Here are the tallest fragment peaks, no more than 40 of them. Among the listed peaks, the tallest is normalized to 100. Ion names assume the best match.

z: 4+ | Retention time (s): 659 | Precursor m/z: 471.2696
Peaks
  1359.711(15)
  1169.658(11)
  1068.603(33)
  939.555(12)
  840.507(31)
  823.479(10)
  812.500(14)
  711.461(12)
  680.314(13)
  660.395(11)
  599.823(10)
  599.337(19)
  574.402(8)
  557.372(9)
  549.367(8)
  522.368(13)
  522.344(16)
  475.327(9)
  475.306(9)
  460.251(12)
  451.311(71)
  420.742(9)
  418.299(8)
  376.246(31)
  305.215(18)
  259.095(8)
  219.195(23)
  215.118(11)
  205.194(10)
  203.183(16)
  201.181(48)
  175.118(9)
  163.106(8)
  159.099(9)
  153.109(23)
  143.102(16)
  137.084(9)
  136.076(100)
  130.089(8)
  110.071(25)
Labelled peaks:
mz,ion
451.311,y1 +K[+304.2054]
522.368,y2 +A
418.299,b1 +[+304.2054]-L
574.402,b2 +R
711.461,b3 +H
840.507,b4 +E
939.555,b5 +V
1068.603,b6 +E
599.337,b7(2+) +E
557.372,b2-17
823.479,b4-17
259.095,int(EE)
110.071,immonium H
136.076,immonium Y
305.215,tag ion
Ranked matches:
#1 [+304.2054]-LRHEVEEYAK[+304.2054] (confidence 0.99)
PTMs: an iTRAQ 8-plex tag on the N-terminus and an iTRAQ 8-plex tag on K10 | Formula: C70[13C]14H136N22[15N]2O24 | Monoisotopic mass: 1881.0570 Da | Cleavages seen: 9 of 9 | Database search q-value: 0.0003 | Measured neutral mass: 1881.049 Da | Order taken from the database: none

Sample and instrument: The sample originates from Arachis hypogaea. Conditions of this sample: run type: fraction series; material: shell; extract: high-pH reversed-phase peptide fraction; itraq channels: mixed treatment conditions. The protease here was trypsin. Instrument of acquisition: TripleTOF 5600.